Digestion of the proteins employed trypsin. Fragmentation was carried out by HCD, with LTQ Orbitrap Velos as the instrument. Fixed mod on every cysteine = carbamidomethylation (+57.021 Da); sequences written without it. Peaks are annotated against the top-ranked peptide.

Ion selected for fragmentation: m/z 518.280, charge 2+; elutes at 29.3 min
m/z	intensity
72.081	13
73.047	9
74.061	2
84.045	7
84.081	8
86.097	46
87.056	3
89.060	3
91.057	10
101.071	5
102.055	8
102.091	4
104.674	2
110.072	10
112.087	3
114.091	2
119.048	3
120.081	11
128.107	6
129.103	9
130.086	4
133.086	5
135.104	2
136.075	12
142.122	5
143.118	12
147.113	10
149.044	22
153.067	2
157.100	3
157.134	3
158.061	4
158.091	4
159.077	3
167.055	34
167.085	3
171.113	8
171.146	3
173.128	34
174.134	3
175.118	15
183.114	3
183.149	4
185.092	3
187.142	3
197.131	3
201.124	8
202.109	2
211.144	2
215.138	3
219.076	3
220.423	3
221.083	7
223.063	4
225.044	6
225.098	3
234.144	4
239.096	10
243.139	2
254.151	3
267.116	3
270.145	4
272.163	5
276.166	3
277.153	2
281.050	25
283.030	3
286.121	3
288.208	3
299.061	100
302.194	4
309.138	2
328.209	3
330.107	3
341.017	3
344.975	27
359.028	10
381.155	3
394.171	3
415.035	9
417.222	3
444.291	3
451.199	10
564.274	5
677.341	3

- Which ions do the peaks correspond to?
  {"y1": 147.11, "y2": 234.14, "y3": 394.17, "y4": 451.20, "y5": 564.27, "y6": 677.34, "b2": 201.12, "y1-H2O": 129.10, "y1-NH3": 130.09, "b2-H2O": 183.11, "b3-H2O": 270.15, "a2": 173.13, "imm K-NH3": 84.08, "imm L/I": 86.10, "a2 isotope": 174.13}

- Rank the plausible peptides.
  #1 SLSALLGCSK - 99%

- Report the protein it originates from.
  HECT-type E3 ubiquitin transferase (Herc1, E9PZP8), residues 2516 to 2525.